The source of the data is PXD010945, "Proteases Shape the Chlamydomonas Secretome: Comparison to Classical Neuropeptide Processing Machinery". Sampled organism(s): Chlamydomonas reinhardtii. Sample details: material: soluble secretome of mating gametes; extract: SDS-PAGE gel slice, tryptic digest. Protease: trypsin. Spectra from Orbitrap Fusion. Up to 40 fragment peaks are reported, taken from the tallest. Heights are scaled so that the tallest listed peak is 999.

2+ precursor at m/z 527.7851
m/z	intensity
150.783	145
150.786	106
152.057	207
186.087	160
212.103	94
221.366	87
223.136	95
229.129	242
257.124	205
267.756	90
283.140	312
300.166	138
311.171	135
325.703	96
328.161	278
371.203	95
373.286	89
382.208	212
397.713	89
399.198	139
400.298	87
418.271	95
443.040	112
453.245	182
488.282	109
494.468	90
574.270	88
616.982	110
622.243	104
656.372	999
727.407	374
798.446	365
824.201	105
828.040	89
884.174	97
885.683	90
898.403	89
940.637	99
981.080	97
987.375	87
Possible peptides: {"AGGAAAPAAAAAGK": "90%"}
Calculated mass: 1053.5567 Da
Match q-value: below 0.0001
Peak assignments: y6 488.282 | y8 +PA 656.372 | y9 +A 727.407 | y10 +A 798.446 | b3 +AGG 186.087 | b4 +A 257.124 | b5 +A 328.161 | b6 +A 399.198 | a4 229.129 | a5 300.166 | a6 371.203 | internal-AAAP 311.171 | internal-PAAAA 382.208 | internal-PAAAAA 453.245